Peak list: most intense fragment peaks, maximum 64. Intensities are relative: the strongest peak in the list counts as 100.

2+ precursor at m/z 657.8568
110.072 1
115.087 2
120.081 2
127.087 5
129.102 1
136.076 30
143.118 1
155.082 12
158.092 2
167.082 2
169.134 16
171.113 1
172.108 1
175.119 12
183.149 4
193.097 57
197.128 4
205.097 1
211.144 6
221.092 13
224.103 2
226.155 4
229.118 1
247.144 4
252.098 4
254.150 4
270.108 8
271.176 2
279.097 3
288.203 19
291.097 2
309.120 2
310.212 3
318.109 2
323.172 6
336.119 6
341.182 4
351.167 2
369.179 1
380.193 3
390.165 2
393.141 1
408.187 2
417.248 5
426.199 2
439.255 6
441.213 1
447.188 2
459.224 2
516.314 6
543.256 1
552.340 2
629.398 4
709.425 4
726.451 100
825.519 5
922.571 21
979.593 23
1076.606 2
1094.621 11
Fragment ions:
175.119: y1 +R
288.203: y2 +I
417.248: y3 +E
516.314: y4 +V
629.398: y5 +L
726.451: y6 +P
825.519: y7 +V
922.571: y8 +P
979.593: y9 +G
1094.621: y10 +D
221.092: b2 +GY
336.119: b3 +D
393.141: b4 +G
158.092: y1-NH3
271.176: y2-NH3
709.425: y6-NH3
1076.606: y10-H2O
318.109: b3-H2O
193.097: a2
127.087: int. GP-CO
155.082: int. GP
169.134: int. PV-CO
183.149: int. PL-CO
197.128: int. PV
211.144: int. PL
229.118: int. VE
254.150: int. GPV
270.108: int. DGP
279.097: int. YD
310.212: int. VPL
369.179: int. DGPV
439.255: int. PLVE
552.340: int. PLVEI
136.076: Y immonium
Assignment: GYDGPVPLVEIR - very strong, 99%
Modifications: none | Chemical formula: C60H95N15O18 | Precursor mass error: +0.8 ppm | Precursor neutral mass: 1313.699 Da | Order taken from the database: G1-Y2

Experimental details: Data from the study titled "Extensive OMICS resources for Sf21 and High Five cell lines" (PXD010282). Species in the dataset: Spodoptera frugiperda and Trichoplusia ni. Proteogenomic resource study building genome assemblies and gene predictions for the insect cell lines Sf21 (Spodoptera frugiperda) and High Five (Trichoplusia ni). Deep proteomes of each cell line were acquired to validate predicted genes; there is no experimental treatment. Recorded for this sample: strain: Sf21; material: cells; extract: tryptic peptides, high pH reversed-phase prefractionated; method: MaxQuant Andromeda peak list, HCD FTMS. Digestion protease: trypsin. Fragments with a clear isotope pattern were recalculated as singly charged ions.